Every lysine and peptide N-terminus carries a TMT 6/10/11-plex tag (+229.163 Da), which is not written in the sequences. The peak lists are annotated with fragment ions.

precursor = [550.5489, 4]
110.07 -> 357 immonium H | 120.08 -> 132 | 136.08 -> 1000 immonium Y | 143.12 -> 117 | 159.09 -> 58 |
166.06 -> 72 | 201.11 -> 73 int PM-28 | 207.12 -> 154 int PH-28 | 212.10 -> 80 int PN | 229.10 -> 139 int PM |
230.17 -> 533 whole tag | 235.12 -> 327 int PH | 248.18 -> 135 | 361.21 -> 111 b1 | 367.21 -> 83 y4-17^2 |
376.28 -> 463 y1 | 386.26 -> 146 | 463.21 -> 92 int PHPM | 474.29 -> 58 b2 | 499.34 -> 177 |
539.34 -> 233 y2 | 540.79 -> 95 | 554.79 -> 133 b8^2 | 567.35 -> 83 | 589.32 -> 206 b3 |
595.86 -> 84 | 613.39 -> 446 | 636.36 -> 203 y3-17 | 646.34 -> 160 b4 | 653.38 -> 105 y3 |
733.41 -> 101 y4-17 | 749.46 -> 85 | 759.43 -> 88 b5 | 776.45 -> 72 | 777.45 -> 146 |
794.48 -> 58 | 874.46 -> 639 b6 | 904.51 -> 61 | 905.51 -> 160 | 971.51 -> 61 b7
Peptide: MLDGLDPHPMLPNYK
Chance of being right: 0.99
Formula: C94[13C]8H161N21[15N]2O26S2 | Calculated monoisotopic mass: 2198.1634 Da | Mass error: +1.4 ppm | Matched intensity: 72% | Cleavages seen: 11 of 14 | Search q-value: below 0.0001 | Source protein: DNA topoisomerase 2-beta (TOP2B, Q02880) | Position in protein: 900-914 | Precursor neutral mass: 2198.166 Da

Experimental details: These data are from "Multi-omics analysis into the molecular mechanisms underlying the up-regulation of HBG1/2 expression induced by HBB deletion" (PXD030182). The origin of the sample is Homo sapiens. Sample details: strain: HUDEP2; material: cells; mixed conditions: wild type and HBB knockout. The proteins were cleaved with trypsin. Instrument: LTQ Orbitrap; fragmentation: HCD.